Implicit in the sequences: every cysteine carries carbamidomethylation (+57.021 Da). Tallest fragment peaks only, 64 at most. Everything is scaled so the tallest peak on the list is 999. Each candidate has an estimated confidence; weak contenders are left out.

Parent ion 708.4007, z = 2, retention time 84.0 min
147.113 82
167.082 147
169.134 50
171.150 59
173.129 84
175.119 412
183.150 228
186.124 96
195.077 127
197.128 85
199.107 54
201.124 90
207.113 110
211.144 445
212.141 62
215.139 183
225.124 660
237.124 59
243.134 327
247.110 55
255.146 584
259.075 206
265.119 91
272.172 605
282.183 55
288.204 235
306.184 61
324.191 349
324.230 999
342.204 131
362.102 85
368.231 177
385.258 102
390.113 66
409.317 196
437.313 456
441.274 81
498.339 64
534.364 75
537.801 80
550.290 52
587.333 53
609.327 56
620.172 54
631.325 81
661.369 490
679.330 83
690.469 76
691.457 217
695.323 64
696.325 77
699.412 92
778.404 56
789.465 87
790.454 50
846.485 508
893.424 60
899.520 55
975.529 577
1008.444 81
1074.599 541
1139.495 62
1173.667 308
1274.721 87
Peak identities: 173.13 (int(TV-CO)), 175.12 (y1), 186.12 (int(GK)), 201.12 (int(TV)), 215.14 (a2), 225.12 (b2-H2O), 243.13 (b2), 288.20 (y2), 324.19 (b3-H2O), 342.20 (b3), 441.27 (b4), 537.80 (y9 2+), 587.33 (y10 2+), 609.33 (b6-H2O), 661.37 (y5), 789.47 (y6), 846.49 (y7), 975.53 (y8), 1074.60 (y9), 1173.67 (y10), 1274.72 (y11)
Best match: [+42.0106]-VTVVEGKPFELR
Confidence in the match: good
Other contenders: n/a
Elemental formula: C65H106N16O19
Calculated monoisotopic mass: 1414.7820 Da
Error: +3.4 ppm
Explained intensity: 45%
Cleavages seen: 9 of 11
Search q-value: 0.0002
Precursor neutral mass: 1414.787 Da

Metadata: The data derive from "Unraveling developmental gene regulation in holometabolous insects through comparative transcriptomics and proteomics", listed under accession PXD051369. Material from Bombyx mori was analysed. Conditions of this sample: material: whole animal; time: pupa, day 3 post-pupation; stage: pupa. Cleaved with trypsin. Fragment spectra were generated by HCD and measured on Orbitrap Exploris 480.